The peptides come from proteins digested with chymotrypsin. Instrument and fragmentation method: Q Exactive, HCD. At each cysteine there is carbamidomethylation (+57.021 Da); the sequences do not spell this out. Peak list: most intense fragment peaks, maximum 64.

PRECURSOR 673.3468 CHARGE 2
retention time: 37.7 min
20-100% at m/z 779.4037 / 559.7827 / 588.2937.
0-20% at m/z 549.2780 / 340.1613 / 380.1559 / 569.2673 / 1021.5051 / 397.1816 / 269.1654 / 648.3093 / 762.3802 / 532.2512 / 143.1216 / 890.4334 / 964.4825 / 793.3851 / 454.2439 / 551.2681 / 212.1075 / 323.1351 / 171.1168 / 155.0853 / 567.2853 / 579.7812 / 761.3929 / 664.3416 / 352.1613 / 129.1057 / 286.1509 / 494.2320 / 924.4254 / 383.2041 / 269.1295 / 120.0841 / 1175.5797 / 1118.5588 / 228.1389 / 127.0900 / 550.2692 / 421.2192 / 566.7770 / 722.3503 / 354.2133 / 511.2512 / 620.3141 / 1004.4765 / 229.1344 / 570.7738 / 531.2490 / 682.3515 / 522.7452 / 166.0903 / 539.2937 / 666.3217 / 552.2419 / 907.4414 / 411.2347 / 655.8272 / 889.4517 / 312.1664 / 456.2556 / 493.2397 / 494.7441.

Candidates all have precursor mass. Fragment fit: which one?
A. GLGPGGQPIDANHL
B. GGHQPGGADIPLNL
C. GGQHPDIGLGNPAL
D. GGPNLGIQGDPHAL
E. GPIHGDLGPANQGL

A

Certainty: almost certain
Matched peaks: 383.2041 [y3] | 454.2439 [y4] | 569.2673 [y5] | 682.3515 [y6] | 779.4037 [y7] | 964.4825 [y9] | 1021.5051 [y10] | 511.2512 [y10²⁺] | 1118.5588 [y11] | 559.7827 [y11²⁺] | 1175.5797 [y12] | 588.2937 [y12²⁺] | 567.2853 [b7] | 664.3416 [b8] | 552.2419 [y5-NH3] | 761.3929 [y7-H2O] | 762.3802 [y7-NH3] | 889.4517 [y8-H2O] | 890.4334 [y8-NH3] | 1004.4765 [y10-NH3] | 579.7812 [y12-NH3²⁺] | 421.2192 [b6-H2O] | 549.2780 [b7-H2O] | 539.2937 [a7] | 340.1613 [int PGGQ] | 648.3093 [int PIDANH]